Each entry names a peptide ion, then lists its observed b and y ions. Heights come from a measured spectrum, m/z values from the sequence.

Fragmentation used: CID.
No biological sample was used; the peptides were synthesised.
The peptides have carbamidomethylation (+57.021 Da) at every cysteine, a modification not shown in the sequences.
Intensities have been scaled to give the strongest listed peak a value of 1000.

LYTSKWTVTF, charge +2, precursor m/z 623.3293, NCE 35
267.134 [610] "y2"
277.155 [286] "b2"
297.168 [1] "b5^2"
366.202 [79] "y3"
378.202 [116] "b3"
390.208 [5] "b6^2"
391.216 [2] "y6^2"
434.732 [8] "y7^2"
465.234 [30] "b4"
467.250 [78] "y4"
485.256 [79] "y8^2"
490.266 [30] "b8^2"
540.790 [367] "b9^2"
566.787 [74] "y9^2"
593.329 [188] "b5"
653.329 [156] "y5"
779.409 [109] "b6"
781.424 [80] "y6"
868.456 [205] "y7"
880.456 [216] "b7"
969.504 [1000] "y8"
979.525 [1000] "b8"
1080.572 [236] "b9"
1132.567 [18] "y9"

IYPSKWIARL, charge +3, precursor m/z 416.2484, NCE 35
132.102 [4] "y1"
144.605 [1] "y2^2"
180.124 [1] "y3^2"
236.666 [1] "y4^2"
277.155 [127] "b2"
288.203 [1] "y2"
295.171 [1] "b5^2"
329.705 [4] "y5^2"
359.240 [11] "y3"
374.207 [3] "b3"
388.211 [9] "b6^2"
393.753 [12] "y6^2"
437.269 [3] "y7^2"
444.753 [2] "b7^2"
461.239 [1] "b4"
472.324 [4] "y4"
480.271 [1] "b8^2"
485.795 [1000] "y8^2"
558.322 [8] "b9^2"
567.327 [32] "y9^2"
589.334 [2] "b5"
658.404 [3] "y5"
775.414 [1] "b6"
786.498 [1] "y6"
873.531 [1] "y7"

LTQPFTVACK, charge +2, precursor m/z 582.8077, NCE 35
215.139 [33] "b2"
289.652 [6] "y5^2"
307.143 [38] "y2"
343.198 [74] "b3"
378.181 [181] "y3"
411.713 [13] "y7^2"
440.250 [8] "b4"
475.742 [6] "y8^2"
477.249 [87] "y4"
526.266 [76] "y9^2"
578.297 [1] "y5"
587.319 [11] "b5"
688.366 [20] "b6"
725.365 [41] "y6"
787.435 [40] "b7"
822.418 [1000] "y7"
858.472 [12] "b8"
950.476 [203] "y8"
1018.503 [25] "b9"
1051.524 [12] "y9"

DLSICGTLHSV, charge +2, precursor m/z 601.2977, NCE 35
205.118 [58] "y2"
229.118 [139] "b2"
307.169 [5] "y6^2"
316.150 [85] "b3"
342.177 [137] "y3"
387.184 [53] "y7^2"
429.234 [120] "b4"
455.261 [84] "y4"
487.242 [489] "y9^2"
499.242 [139] "b9^2"
542.758 [344] "b10^2"
543.784 [1000] "y10^2"
556.309 [185] "y5"
589.265 [198] "b5"
613.330 [245] "y6"
646.286 [81] "b6"
747.334 [71] "b7"
773.361 [422] "y7"
860.418 [87] "b8"
886.445 [147] "y8"
973.477 [264] "y9"
997.477 [100] "b9"
1084.509 [30] "b10"
1086.561 [30] "y10"

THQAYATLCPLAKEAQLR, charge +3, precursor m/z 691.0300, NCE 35
239.114 [248] "b2"
244.153 [43] "y4^2"
288.203 [93] "y2"
301.140 [29] "b5^2"
308.674 [6] "y5^2"
367.172 [143] "b3"
387.182 [38] "b7^2"
408.240 [19] "y7^2"
416.262 [56] "y3"
438.210 [88] "b4"
443.725 [53] "b8^2"
487.299 [122] "y4"
513.309 [175] "y9^2"
523.740 [52] "b9^2"
572.266 [60] "b10^2"
593.324 [204] "y10^2"
601.273 [66] "b5"
616.341 [227] "y5"
628.808 [157] "b11^2"
649.866 [245] "y11^2"
664.327 [272] "b12^2"
672.310 [458] "b6"
700.390 [108] "y12^2"
728.374 [34] "b13^2"
735.909 [295] "y13^2"
744.436 [133] "y6"
773.358 [52] "b7"
792.896 [161] "b14^2"
815.473 [81] "y7"
817.440 [352] "y14^2"
852.959 [1000] "y15^2"
886.442 [101] "b8"
928.557 [154] "y8"
948.985 [73] "b17^2"
985.517 [61] "y17^2"
1025.610 [151] "y9"
1046.472 [58] "b9"
1143.525 [15] "b10"
1185.641 [68] "y10"
1256.609 [5] "b11"
1298.725 [16] "y11"
1327.646 [8] "b12"
1399.773 [6] "y12"
1633.873 [3] "y14"

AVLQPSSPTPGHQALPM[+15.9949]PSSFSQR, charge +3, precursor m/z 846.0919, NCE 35
284.197 [153] "b3"
356.175 [9] "y6^2"
390.210 [24] "y3"
404.701 [26] "y7^2"
412.255 [365] "b4"
509.308 [22] "b5"
526.745 [999] "y9^2"
537.278 [41] "y4"
583.287 [124] "y10^2"
596.340 [48] "b6"
624.310 [38] "y5"
650.836 [93] "b13^2"
682.835 [45] "y12^2"
683.372 [236] "b7"
686.354 [127] "b14^2"
711.342 [84] "y6"
742.896 [846] "b15^2"
779.875 [19] "y14^2"
780.425 [90] "b8"
791.423 [37] "b16^2"
808.395 [400] "y7"
828.402 [657] "y15^2"
864.941 [122] "b17^2"
878.925 [23] "y16^2"
881.473 [60] "b9"
913.467 [23] "b18^2"
927.452 [1000] "y17^2"
955.430 [69] "y8"
956.983 [6] "b19^2"
978.525 [11] "b10"
1000.499 [93] "b20^2"
1014.484 [257] "y19^2"
1035.547 [7] "b11"
1052.483 [930] "y9"
1127.039 [279] "y21^2"
1172.606 [40] "b12"
1181.578 [51] "b23^2"
1183.582 [295] "y22^2"
1233.116 [7] "y23^2"
1236.604 [51] "y11"
1300.664 [43] "b13"
1364.663 [24] "y12"
1371.702 [29] "b14"
1484.786 [361] "b15"
1558.743 [8] "y14"
1655.796 [5] "y15"
1853.896 [3] "y17"